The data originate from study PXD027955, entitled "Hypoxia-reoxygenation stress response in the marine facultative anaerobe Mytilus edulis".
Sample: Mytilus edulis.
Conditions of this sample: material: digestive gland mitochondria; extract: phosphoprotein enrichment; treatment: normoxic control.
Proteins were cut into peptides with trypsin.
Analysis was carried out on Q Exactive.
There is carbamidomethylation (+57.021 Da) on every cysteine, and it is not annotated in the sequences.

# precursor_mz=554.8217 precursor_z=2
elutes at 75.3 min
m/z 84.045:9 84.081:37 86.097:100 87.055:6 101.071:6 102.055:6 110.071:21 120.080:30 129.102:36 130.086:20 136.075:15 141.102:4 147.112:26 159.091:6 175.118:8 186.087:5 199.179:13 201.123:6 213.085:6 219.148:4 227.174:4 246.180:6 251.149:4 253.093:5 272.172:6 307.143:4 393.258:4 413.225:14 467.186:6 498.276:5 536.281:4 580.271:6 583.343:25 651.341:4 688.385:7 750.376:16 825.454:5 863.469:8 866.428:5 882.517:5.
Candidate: LGLHDVDLVK, probability 0.99
PTMs: none; Monoisotopic mass: 1107.6288 Da; Mass error: +0.0 ppm; Cleavages seen: 7 of 9; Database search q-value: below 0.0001; Protein match: UspA domain-containing protein (MEDL_8814, A0A8S3QCG3); Taxon: Mytilus edulis
Labelled peaks: 84.081 [imm K-NH3], 86.097 [imm L/I], 110.071 [imm H], 129.102 [y1-H2O], 130.086 [y1-NH3], 147.112 [y1], 246.180 [y2], 251.149 [internal-LH], 253.093 [internal-HD], 413.225 [y7^2+], 467.186 [internal-HDVD], 498.276 [y9^2+], 536.281 [b5], 688.385 [y6], 750.376 [b7]